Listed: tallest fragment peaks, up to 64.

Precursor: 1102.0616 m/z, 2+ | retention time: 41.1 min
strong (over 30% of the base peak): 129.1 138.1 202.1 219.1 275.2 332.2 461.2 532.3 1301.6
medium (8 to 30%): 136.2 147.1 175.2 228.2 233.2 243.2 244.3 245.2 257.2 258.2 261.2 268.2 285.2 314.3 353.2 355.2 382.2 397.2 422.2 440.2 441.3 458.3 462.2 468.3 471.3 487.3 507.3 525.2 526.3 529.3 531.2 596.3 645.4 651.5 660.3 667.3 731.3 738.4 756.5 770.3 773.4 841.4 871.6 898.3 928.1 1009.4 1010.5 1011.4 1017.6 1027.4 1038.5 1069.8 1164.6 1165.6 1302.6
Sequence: AM[Oxidation]IEAGAAAVHFEDQLASVKK picked at isotope +1 - 0.90
PTMs: oxidation on M2; Chemical formula: C96H156N26O31S; Calculated mass: 2201.1151 Da; Cleavages seen: 13 of 20; Source protein: Isocitrate lyase (aceA, P0A9G6); Location: 174-194; Neutral mass: 2202.109 Da (M+1 peak); Residues whose order the peaks leave open: A1-M2, E4-A7, A9-V10, E13-D14, S18-V19
Fragment assignments: y1 at 147.1, y2 at 275.2, y4 at 461.2, y5 at 532.3, y6 at 645.4, y7 at 773.4, y9 at 1017.6, y10 at 1164.6, y11 at 1301.6, y11++ at 651.5, b2 at 219.1, b3 at 332.2, b7 at 660.3, b8 at 731.3, b11 at 1038.5, y1-H2O at 129.1, y2-H2O at 257.2, y7-NH3 at 756.5, a11 at 1010.5, y17++ or b17++ at 871.6, y4 M+1 at 462.2, y10 M+1 at 1165.6, y11 M+1 at 1302.6

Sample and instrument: The analysed material came from Escherichia coli. Sample details: material: cell pellet; medium: Mueller-Hinton II broth; time: overnight culture. enzyme=trypsin. Precursors were fragmented using HCD; instrument: Orbitrap Fusion Lumos. Low-resolution MS/MS; allow 0.5 m/z on fragment masses.